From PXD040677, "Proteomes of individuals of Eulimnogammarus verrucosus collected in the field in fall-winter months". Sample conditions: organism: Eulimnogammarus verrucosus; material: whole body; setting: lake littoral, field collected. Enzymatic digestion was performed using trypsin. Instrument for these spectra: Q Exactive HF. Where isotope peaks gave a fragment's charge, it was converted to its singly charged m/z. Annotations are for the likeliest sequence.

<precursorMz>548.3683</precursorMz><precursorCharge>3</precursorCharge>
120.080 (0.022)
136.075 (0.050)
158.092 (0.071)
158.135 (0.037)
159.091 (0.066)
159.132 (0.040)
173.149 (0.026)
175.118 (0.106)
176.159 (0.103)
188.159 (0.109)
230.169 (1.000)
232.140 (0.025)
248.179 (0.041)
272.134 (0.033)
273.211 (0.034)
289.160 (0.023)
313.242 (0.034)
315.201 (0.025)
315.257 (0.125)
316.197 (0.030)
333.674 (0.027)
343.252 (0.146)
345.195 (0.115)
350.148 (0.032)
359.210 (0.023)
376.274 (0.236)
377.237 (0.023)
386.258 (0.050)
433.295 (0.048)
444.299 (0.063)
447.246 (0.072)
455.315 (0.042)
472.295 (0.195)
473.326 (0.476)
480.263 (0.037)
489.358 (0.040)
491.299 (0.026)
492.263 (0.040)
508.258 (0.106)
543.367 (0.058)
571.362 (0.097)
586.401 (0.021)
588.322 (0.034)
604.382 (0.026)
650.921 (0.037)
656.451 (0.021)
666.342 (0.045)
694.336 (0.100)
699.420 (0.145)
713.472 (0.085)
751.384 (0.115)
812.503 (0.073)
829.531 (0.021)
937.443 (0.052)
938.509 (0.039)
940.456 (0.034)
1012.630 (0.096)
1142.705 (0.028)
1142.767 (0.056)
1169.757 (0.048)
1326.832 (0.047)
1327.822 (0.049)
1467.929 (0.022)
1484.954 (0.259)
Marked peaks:
376.274 → y1
473.326 → y2
343.252 → b1
472.295 → b2
699.420 → b4
812.503 → b5
1169.757 → b6
455.315 → y2-H2O
315.257 → a1
444.299 → a2
230.169 → cleaved tag
Candidate peptides:
- [TMT6plex]-LEQVIK[TMT6plex]PK[TMT6plex] picked at isotope +1 [strong, 95%]
Mods: a TMT 6/10/11-plex tag on the N-terminus, a TMT 6/10/11-plex tag on K6 and a TMT 6/10/11-plex tag on K8
Intensity explained: 47%